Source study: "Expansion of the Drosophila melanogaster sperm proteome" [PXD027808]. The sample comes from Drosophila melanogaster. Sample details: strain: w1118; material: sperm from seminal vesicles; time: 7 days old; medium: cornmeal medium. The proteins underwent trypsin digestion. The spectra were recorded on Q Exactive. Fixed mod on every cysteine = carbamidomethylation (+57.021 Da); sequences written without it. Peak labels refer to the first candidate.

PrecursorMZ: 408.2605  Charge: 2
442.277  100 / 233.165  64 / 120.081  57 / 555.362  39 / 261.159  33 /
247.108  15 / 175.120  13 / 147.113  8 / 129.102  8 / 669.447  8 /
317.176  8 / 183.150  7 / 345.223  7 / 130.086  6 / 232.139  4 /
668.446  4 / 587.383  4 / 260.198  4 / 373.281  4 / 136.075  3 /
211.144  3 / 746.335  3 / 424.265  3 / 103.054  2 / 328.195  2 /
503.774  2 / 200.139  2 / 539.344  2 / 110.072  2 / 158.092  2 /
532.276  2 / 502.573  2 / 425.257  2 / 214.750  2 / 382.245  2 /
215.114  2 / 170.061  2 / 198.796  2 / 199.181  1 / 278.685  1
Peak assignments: 175.120 -> y1+ +R | 232.139 -> y2+ +G | 345.223 -> y3+ +I | 442.277 -> y4+ +P | 555.362 -> y5+ +L | 668.446 -> y6+ +L | 261.159 -> b2+ +FL | 158.092 -> y1-NH3+ | 215.114 -> y2-NH3+ | 328.195 -> y3-NH3+ | 424.265 -> y4-H2O+ | 425.257 -> y4-NH3+ | 233.165 -> a2+ | 183.150 -> internal LP-CO | 211.144 -> internal LP | 120.081 -> imm(F)
Interpretation: FLLPIGR
P(correct): 99%
Modified residues: none
Calculated monoisotopic mass: 814.5065 Da
Bond coverage: 6 of 6
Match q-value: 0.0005
Protein's organism: Drosophila melanogaster
Neutral mass: 814.506 Da